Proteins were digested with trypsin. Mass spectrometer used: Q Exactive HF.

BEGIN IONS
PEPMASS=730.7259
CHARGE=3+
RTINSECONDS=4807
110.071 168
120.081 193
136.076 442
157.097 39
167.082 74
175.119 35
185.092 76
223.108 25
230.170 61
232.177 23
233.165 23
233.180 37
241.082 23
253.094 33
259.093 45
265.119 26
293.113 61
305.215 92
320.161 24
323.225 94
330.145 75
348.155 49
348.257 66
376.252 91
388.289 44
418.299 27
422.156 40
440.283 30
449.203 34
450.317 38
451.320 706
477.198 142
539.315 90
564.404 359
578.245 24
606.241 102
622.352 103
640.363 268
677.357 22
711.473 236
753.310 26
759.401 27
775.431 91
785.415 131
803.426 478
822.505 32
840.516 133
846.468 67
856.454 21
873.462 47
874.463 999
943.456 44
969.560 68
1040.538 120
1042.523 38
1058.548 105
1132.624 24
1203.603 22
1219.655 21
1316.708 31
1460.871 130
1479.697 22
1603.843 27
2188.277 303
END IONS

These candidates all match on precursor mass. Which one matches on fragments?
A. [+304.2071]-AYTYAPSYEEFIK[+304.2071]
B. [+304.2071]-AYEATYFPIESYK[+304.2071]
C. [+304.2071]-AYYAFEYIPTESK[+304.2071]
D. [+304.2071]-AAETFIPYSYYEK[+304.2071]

Which one? A, [+304.2071]-AYTYAPSYEEFIK[+304.2071].

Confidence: 0.99
Marked peaks:
- b(5), 874.46
- y(1), 451.32
- b(4), 803.43
- imm. Y, 136.08
- y(2), 564.40
- b(3), 640.36
- y(3), 711.47
- imm. F, 120.08
- int PSYE, 477.20
- y(4), 840.52
- b(4)-18, 785.42
- b(7)-18, 1040.54
- b(7), 1058.55
- b(3)-18, 622.35
- int PSYEE, 606.24
- cleaved tag, 305.22
- b(1), 376.25
- a(4), 775.43
- b(2), 539.32
- int PS, 185.09
- int PSY-18, 330.15
- int PS-18, 167.08
- y(5), 969.56
- a(5), 846.47
- a(1), 348.26
- int YE, 293.11
- int PSY, 348.16
- int EE, 259.09
- int YEE, 422.16
- int PS-28, 157.10
- y(4)-18, 822.51
- y(8), 1316.71
- int PSYEEF, 753.31
- int YT, 265.12
- y(6), 1132.62
- int EE-18, 241.08
- b(8)-18, 1203.60
- b(10), 1479.70
- b(5)-18, 856.45
- y(7), 1219.66